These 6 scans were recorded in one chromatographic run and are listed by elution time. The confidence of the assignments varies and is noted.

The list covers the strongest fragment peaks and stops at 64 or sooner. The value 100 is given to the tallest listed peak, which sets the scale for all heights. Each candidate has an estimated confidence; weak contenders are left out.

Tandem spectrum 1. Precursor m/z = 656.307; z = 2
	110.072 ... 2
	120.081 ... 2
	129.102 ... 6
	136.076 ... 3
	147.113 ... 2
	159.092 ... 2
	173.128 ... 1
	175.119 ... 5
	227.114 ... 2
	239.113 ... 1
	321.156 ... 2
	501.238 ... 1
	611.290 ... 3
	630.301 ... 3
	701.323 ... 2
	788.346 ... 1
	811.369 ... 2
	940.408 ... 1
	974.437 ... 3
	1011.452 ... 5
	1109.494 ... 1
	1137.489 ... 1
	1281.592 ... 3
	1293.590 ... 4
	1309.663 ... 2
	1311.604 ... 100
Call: [+57.0215]-SRAEAESWYR [favoured]
Interpreted peaks:
- 175.119: y1 +R
- 611.290: y4 +SWY
- 811.369: y6 +AE
- 940.408: y7 +E
- 1011.452: y8 +A
- 501.238: b4
- 701.323: b6 +AE
- 788.346: b7 +S
- 974.437: b8 +W
- 1137.489: b9 +Y
- 321.156: y2-NH3
- 1109.494: a9
- 1311.604: prec
- 136.076: immonium Y
- 159.092: immonium W

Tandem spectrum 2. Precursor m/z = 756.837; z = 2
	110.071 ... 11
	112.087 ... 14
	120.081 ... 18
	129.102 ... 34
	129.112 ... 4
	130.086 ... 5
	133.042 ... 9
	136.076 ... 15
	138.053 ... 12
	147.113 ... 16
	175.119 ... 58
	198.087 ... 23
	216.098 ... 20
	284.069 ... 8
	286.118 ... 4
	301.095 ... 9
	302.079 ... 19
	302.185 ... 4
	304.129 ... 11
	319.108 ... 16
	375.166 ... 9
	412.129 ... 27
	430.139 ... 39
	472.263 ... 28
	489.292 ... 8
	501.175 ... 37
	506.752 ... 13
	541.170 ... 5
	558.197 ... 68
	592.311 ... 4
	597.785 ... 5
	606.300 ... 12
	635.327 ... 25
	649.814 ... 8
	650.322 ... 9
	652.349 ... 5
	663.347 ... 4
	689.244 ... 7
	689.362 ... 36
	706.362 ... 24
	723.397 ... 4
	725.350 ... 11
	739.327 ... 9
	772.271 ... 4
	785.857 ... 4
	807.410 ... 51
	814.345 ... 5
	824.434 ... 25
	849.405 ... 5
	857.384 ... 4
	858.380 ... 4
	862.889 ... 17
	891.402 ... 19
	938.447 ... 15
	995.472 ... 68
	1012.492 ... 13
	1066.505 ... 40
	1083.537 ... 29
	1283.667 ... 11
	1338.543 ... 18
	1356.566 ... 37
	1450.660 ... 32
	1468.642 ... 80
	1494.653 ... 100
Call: C[+39.9949]ASQAGMTAYGTRR [favoured]
Interpreted peaks:
- 175.119: y1 +R
- 489.292: y4 +GTR
- 652.349: y5 +Y
- 723.397: y6 +A
- 824.434: y7 +T
- 1012.492: y9 +GM
- 506.752: y9++
- 1083.537: y10 +A
- 606.300: y11++ +Q
- 649.814: y12++ +S
- 302.079: b3 +C[+39.9949]AS
- 430.139: b4 +Q
- 501.175: b5 +A
- 558.197: b6 +G
- 689.244: b7 +M
- 1338.543: b13
- 472.263: y4-NH3
- 635.327: y5-NH3
- 706.362: y6-NH3
- 807.410: y7-NH3
- 938.447: y8-NH3
- 995.472: y9-NH3
- 1066.505: y10-NH3
- 597.785: y11-NH3++
- 284.069: b3-H2O
- 412.129: b4-H2O
- 541.170: b6-NH3
- 772.271: b8-H2O
- 198.087: int(SQ-H2O)
- 216.098: int(SQ)
- 112.087: immonium R-NH3
- 129.112: immonium R
- 136.076: immonium Y
- 650.322: y12++ 13C

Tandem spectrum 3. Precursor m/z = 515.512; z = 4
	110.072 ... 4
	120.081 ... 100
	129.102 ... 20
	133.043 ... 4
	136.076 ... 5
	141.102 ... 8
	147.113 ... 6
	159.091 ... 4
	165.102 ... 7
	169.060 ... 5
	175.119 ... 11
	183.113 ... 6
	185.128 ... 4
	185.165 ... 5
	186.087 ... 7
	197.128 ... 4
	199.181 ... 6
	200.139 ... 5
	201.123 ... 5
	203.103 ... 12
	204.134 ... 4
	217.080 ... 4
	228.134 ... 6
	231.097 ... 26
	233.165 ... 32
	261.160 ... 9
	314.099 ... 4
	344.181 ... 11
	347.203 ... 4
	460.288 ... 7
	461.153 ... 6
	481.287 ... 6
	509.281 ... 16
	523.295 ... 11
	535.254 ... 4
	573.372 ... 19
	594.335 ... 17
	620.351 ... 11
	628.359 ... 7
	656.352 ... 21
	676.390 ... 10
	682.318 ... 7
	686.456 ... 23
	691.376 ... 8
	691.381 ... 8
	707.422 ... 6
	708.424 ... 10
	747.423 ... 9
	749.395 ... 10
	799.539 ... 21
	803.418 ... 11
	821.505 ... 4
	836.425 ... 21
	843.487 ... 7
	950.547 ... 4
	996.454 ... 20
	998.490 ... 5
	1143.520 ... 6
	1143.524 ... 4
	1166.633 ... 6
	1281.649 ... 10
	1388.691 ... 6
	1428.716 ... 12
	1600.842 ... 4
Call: RPPSAFFLFC[+57.0215]SE[+57.0215]YRPK [outside chance]; RPPSAFFLFC[+57.0215]SEYRPK[+57.0215] [outside chance]
Interpreted peaks for the leading candidate:
- 147.113: y1 +K
- 749.395: y5
- 836.425: y6 +S
- 996.454: y7 +C[+57.0215]
- 1143.524: y8 +F
- 509.281: b5
- 656.352: b6 +F
- 803.418: b7 +F
- 129.102: y1-H2O
- 481.287: a5
- 628.359: a6
- 120.081: immonium F
- 133.043: immonium C(cam)
- 136.076: immonium Y

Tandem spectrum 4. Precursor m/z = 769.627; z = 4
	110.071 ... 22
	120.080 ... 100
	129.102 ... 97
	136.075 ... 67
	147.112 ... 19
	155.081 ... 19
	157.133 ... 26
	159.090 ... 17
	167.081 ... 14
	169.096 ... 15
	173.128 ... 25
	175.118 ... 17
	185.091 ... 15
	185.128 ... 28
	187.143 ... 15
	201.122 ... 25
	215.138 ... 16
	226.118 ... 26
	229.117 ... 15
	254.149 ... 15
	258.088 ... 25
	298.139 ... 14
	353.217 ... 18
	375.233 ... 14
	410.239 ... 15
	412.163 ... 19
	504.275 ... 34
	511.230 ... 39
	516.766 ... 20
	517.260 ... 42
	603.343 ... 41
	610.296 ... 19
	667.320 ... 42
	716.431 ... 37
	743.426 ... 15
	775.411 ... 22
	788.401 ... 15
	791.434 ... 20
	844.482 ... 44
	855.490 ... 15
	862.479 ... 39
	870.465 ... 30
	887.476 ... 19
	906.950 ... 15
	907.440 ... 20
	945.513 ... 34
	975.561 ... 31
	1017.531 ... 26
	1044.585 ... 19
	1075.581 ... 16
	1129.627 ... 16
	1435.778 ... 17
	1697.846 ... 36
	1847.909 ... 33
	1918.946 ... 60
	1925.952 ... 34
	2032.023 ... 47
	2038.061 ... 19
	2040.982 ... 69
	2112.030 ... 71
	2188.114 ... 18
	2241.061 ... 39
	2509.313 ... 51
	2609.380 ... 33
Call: [+26.0157]-C[+57.0215]APGVVGPAEADIDFDIIRNDNDTFTVK [uncertain]
Interpreted peaks:
- 147.112: y1 +K
- 1697.846: y14
- 906.950: y15++ +D
- 1925.952: y16 +I
- 2040.982: y17 +D
- 2112.030: y18 +A
- 2241.061: y19 +E
- 258.088: b2 +[+26.0157]-C[+57.0215]A
- 412.163: b4 +PG
- 511.230: b5 +V
- 610.296: b6 +V
- 667.320: b7 +G
- 129.102: y1-H2O
- 226.118: int(APG)
- 254.149: int(PGV)
- 298.139: int(PAE)
- 353.217: int(PGVV)
- 410.239: int(PGVVG)
- 120.080: immonium F

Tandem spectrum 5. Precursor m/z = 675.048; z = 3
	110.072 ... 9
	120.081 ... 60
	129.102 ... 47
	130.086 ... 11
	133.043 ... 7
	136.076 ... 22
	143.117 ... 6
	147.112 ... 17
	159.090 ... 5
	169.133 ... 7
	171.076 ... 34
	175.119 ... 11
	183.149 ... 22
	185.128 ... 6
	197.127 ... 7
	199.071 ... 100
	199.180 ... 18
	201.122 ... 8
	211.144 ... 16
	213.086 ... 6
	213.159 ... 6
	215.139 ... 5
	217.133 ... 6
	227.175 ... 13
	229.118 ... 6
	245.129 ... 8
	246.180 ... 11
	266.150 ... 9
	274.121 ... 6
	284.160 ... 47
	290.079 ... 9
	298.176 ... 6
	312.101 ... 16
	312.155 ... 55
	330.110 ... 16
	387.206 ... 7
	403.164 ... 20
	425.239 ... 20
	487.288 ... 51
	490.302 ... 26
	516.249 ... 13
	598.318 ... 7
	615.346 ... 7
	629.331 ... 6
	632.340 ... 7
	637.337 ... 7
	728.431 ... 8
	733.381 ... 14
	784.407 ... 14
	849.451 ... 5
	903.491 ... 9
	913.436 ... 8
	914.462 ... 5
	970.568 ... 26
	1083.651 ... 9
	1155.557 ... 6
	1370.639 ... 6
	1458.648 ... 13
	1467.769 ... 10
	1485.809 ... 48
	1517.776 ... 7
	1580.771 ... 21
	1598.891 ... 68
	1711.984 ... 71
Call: [+26.0157]-DGIILC[+57.0215]ELINKLQPGSVK [probable]
Interpreted peaks:
- 147.112: y1 +K
- 246.180: y2 +V
- 487.288: y5 +PGS
- 615.346: y6 +Q
- 728.431: y7 +L
- 970.568: y9 +NK
- 1083.651: y10 +I
- 1485.809: y13 +C[+57.0215]EL
- 1598.891: y14 +L
- 1711.984: y15 +I
- 199.071: b2 +[+26.0157]-DG
- 312.155: b3 +I
- 425.239: b4 +I
- 129.102: y1-H2O
- 130.086: y1-NH3
- 598.318: y6-NH3
- 171.076: a2
- 284.160: a3
- 199.180: int(II-CO)
- 227.175: int(II)
- 274.121: int(LC[+57.0215])
- 290.079: int(C[+57.0215]E)
- 387.206: int(ILC[+57.0215])
- 403.164: int(LC[+57.0215]E)
- 516.249: int(ILC[+57.0215]E)
- 133.043: immonium C(cam)

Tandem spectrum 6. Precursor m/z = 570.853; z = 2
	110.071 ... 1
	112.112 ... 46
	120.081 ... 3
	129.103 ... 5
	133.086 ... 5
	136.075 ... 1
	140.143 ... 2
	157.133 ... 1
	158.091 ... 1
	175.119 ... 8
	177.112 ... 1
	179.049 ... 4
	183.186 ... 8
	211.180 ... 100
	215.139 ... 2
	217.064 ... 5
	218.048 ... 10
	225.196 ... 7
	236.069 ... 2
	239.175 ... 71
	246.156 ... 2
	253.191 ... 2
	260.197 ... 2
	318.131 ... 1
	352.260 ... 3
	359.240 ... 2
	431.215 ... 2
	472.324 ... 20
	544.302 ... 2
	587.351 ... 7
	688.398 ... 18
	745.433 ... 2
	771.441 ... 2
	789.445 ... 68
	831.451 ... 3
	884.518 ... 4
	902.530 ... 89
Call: [+26.0157]-VLITTDLLAR [favoured]
Interpreted peaks:
- 175.119: y1 +R
- 246.156: y2 +A
- 359.240: y3 +L
- 472.324: y4 +L
- 587.351: y5 +D
- 688.398: y6 +T
- 789.445: y7 +T
- 902.530: y8 +I
- 239.175: b2 +[+26.0157]-VL
- 352.260: b3 +I
- 158.091: y1-NH3
- 771.441: y7-H2O
- 884.518: y8-H2O
- 211.180: a2
- 215.139: int(IT)
- 318.131: int(TTD)
- 431.215: int(ITTD)

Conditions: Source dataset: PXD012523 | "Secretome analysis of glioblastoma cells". Sample organism: Homo sapiens. The study asks which proteins glioblastoma cells secrete under hypoxia in a PERK-dependent way. Conditioned serum-free media from LN308 cells were collected after 72 h under hypoxia or normoxia, with or without the PERK inhibitor GSK2606414, and analysed by label-free shotgun proteomics. Experimental condition: strain: LN308 glioblastoma cell line; material: conditioned medium (secretome); medium: serum-free DMEM; extract: ethanol-precipitated proteins, tryptic digest. Enzymatic digestion was performed using trypsin. Instrument = Q Exactive.